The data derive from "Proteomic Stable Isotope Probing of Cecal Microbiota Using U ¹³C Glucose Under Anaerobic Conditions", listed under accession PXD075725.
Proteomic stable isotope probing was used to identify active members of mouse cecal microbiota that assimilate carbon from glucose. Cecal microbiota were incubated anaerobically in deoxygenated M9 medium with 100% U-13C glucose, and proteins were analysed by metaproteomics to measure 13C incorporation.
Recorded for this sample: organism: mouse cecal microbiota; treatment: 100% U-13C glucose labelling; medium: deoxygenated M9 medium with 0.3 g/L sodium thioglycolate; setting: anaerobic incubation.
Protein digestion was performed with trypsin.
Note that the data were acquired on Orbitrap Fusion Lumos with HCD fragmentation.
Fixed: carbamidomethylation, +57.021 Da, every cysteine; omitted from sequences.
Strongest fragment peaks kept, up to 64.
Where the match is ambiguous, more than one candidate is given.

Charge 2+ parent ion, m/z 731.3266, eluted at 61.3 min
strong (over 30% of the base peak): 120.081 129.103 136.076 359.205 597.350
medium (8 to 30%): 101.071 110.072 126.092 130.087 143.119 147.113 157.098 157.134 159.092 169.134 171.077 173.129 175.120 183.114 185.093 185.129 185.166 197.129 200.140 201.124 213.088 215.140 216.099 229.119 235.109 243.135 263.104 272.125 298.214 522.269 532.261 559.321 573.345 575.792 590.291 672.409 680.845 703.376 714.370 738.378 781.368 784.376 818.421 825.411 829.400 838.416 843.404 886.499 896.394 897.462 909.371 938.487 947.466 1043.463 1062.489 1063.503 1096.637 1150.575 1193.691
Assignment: GVDFFDCVYPSR
Reliability: 0.99
Formula: C66H92N16O20S
Precursor mass error: -0.5 ppm
Intensity explained: 33%
Observed mass: 1460.639 Da
Fragment assignments:
mz,ion
120.081,immonium F
129.103,a2
136.076,immonium Y
157.098,b2
175.120,y1
272.125,b3
359.205,y3
522.269,y4
781.368,y6
896.394,y7
1043.463,y8